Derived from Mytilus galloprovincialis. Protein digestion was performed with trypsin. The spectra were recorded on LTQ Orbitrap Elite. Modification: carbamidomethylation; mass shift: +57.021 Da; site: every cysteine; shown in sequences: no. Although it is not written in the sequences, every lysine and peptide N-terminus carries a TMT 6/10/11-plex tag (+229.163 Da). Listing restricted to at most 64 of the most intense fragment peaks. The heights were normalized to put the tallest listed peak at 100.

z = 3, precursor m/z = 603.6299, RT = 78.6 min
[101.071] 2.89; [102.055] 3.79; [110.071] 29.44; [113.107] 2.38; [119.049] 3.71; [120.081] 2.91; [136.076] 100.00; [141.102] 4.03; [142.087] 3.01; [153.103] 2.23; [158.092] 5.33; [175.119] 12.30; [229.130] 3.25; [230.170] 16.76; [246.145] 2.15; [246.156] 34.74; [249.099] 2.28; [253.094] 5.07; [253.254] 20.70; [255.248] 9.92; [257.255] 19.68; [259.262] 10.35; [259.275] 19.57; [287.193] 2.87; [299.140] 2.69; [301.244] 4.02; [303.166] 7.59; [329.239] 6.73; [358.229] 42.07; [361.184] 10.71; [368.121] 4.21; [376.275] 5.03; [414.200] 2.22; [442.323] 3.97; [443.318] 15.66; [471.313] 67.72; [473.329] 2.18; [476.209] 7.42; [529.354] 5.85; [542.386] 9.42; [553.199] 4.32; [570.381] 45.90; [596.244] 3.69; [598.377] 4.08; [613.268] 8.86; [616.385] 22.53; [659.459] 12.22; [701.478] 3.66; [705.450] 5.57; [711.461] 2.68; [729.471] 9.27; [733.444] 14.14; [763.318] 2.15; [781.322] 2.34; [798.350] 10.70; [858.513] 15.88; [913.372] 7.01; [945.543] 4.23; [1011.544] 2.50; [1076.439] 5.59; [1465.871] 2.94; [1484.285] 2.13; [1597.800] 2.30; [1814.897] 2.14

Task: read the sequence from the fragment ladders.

The precursor is at m/z 603.6299, its charge is 3+, and its neutral mass is 1807.868 Da.

Start at 19.018 (water plus a proton) and follow the y series from the C-terminus:
y1 175.119: +156.101 = R
y2 246.156: +71.037 = A
y3 361.184: +115.028 = D
y4 476.209: +115.025 = D
y5 613.268: +137.059 = H
y7 798.350: +185.082 = a gap that may be A + N, or G + Q (this step gives no order)
y8 913.372: +115.022 = D
y9 1076.439: +163.067 = Y
What remains between the final y ion and the whole peptide (MH+)? 732.44 = unidentified residues

b series | from N-terminus | start H+ (1.007):
b1 287.193: +286.186 = G with the terminal +229.16
b2 358.229: +71.036 = A
b3 471.313: +113.084 = L/I
b4 570.381: +99.068 = V
b5 733.444: +163.063 = Y
b7 1011.544: +278.100 = a gap that may be D + Y, or F + M (this step gives no order)

From these steps alone: GALVYYD{185.082}HDDAR. L is written for L/I.

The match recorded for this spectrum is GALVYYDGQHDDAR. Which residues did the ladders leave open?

185.082: GQ, 185.080 by calculation
Total: 1807.869 Da calculated, 1807.868 Da from the precursor.

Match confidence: firm, 99%
Peaks accounted for:
101.07 imm. Q
110.07 imm. H
136.08 imm. Y
158.09 y1-17
175.12 y1
229.13 y2-17
230.17 tag ion
246.16 y2
253.09 internal HD
287.19 b1
358.23 b2
361.18 y3
368.12 internal HDD
443.32 a3
471.31 b3
476.21 y4
542.39 a4
570.38 b4
596.24 y5-17
613.27 y5
705.45 a5
733.44 b5
781.32 y7-17
798.35 y7
913.37 y8
1011.54 b7
1076.44 y9